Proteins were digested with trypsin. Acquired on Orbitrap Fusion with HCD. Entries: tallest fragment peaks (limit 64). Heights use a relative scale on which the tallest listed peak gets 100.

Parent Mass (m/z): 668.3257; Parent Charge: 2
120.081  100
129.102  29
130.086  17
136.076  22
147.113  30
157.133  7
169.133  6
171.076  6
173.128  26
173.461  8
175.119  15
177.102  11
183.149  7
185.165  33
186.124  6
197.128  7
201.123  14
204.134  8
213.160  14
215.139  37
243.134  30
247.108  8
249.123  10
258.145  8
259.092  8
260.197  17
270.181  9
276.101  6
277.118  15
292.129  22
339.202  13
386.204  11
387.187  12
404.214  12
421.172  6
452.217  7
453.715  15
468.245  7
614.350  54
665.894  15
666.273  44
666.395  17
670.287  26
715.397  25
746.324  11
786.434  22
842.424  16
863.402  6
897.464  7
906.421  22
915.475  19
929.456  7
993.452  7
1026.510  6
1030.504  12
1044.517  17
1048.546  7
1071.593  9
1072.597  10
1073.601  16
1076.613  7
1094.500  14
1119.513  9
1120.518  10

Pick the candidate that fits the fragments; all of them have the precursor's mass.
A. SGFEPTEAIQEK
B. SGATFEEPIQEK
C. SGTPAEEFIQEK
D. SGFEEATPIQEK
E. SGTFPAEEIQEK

D, i.e. SGFEEATPIQEK. The counts of b and y ions that match are 6 for A, 3 for B, 2 for C, 9 for D and 2 for E.

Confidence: firm, 99%
Ion assignments: 147.11 y1; 404.21 y3; 614.35 y5; 715.40 y6; 786.43 y7; 915.48 y8; 1044.52 y9; 292.13 b3; 421.17 b4; 129.10 y1-H2O; 130.09 y1-NH3; 258.15 y2-H2O; 386.20 y3-H2O; 387.19 y3-NH3; 897.46 y8-H2O; 1026.51 y9-H2O; 339.20 int. PIQ; 468.25 int. PIQE; 120.08 imm F